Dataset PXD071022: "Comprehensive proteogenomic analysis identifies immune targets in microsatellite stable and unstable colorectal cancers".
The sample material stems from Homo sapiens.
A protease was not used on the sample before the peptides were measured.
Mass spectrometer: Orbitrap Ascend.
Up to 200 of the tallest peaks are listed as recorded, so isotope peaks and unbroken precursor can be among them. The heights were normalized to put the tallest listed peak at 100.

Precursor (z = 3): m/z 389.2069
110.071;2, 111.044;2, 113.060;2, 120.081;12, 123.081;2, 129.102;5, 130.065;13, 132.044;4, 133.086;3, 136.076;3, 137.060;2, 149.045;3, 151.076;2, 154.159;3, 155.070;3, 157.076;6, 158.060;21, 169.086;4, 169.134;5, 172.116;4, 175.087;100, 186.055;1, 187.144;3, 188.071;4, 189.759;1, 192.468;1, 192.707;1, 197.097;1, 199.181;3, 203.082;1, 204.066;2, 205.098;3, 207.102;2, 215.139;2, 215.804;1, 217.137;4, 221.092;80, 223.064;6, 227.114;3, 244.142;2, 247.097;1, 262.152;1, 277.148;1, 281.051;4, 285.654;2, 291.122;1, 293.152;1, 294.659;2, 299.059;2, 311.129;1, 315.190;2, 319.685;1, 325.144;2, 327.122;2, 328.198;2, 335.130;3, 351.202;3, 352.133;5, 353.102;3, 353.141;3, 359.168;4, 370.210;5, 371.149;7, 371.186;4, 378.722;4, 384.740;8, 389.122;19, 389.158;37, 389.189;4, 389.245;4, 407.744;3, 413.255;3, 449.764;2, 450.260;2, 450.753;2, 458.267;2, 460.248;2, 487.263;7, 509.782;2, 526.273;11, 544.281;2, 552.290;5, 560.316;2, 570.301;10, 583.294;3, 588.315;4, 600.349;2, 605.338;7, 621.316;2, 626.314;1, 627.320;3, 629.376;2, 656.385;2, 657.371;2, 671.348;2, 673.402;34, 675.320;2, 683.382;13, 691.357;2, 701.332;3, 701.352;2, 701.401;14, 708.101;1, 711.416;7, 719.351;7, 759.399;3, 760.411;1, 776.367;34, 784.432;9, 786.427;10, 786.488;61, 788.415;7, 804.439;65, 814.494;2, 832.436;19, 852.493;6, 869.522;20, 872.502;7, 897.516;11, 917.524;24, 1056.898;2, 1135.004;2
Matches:
1) SRDKTIIM[+15.9949]W - 85%
Modifications: oxidation on M8
Molecular formula: C51H84N14O15S
Error: +2.3 ppm
Share of listed intensity explained: 14%
Bonds covered: 7 of 8
Source protein: Small ribosomal subunit protein RACK1 (RACK1, P63244)
Residues whose order the peaks leave open: S1-R2
Matched peaks:
205.098,y1
227.114,b2-NH3
244.142,b2
285.654,b5-H2O++
294.659,b5++
351.202,b6++
352.133,y2
359.168,b3
407.744,b7++
487.263,b4
560.316,a5
570.301,b5-H2O
588.315,b5
673.402,a6
683.382,b6-H2O
701.401,b6
897.516,b8-CH4SO